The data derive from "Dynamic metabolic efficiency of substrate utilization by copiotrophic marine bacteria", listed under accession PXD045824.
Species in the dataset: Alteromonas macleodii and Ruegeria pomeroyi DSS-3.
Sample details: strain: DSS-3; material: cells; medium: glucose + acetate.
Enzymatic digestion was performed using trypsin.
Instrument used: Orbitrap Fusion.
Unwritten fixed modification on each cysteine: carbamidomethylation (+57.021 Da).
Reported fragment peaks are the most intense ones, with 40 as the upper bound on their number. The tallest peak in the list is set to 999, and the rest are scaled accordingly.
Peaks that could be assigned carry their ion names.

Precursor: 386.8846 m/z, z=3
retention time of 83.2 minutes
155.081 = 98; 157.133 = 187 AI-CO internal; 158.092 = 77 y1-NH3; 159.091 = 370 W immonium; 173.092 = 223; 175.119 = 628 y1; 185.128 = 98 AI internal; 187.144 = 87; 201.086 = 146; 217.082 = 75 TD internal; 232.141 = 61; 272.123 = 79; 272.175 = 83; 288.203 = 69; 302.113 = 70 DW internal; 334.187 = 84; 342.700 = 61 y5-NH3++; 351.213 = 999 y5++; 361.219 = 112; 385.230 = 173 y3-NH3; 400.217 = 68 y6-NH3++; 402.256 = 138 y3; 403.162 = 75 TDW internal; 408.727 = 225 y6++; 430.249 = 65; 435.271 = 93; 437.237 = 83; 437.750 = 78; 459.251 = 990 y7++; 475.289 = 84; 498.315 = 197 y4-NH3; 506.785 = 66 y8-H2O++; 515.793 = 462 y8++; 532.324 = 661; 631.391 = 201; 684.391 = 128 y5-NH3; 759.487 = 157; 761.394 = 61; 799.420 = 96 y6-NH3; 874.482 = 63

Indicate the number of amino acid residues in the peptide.
Number of residues: 10.

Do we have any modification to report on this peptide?
No, none to report.

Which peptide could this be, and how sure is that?
GAITDWIARR (firm, 99%)

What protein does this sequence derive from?
Aminotransferase, classes I and II (SPO3417, Q5LMZ5, Ruegeria pomeroyi), residues 72 to 81.

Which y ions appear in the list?
y1, y3, y5, y6, y7 and y8.

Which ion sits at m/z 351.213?
You are looking at y5++ at m/z 351.213, which corresponds to the last 5 residues (WIARR), charge 2+.